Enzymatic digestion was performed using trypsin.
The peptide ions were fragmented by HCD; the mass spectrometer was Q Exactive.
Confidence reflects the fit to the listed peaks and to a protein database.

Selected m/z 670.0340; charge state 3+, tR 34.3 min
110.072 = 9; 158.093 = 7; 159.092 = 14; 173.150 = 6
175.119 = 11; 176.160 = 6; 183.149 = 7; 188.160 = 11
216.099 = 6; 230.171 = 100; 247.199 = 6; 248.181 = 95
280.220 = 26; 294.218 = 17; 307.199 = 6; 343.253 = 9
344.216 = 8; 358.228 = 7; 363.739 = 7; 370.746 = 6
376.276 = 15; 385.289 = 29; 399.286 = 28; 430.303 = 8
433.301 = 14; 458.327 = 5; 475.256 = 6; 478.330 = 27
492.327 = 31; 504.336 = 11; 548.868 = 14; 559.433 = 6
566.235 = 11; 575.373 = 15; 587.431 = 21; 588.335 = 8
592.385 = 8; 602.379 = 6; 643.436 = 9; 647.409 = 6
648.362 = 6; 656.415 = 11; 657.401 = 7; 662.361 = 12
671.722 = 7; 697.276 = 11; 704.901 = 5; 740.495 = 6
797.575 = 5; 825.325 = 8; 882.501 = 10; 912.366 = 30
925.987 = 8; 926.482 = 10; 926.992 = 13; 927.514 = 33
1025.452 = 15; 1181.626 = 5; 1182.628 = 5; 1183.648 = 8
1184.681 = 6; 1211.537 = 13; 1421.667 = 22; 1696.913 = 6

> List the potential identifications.
[TMT6plex]-K[TMT6plex]PIWLSQMSC[Carbamidomethyl]SGR
Confidence in the match: secure

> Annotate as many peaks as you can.
230.171 whole tag, 492.327 b4++, 912.366 y8, 399.286 b3++, 1421.667 y12, 587.431 b1, 294.218 b1++, 1025.452 y9, 159.092 imm. W, 548.868 b5++, 1211.537 y10, 175.119 y1, 656.415 b7++, 566.235 y5, 697.276 y6, 592.385 b6++, 158.093 y1-NH3, 559.433 a1, 647.409 b7-H2O++

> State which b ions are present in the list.
b1, b3, b4, b5, b6 and b7.

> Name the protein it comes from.
CD5 antigen-like (CD5L, O43866), residues 199 to 211.

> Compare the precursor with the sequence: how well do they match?
By calculation the m/z is 670.0339, which means an error of +0.1 ppm.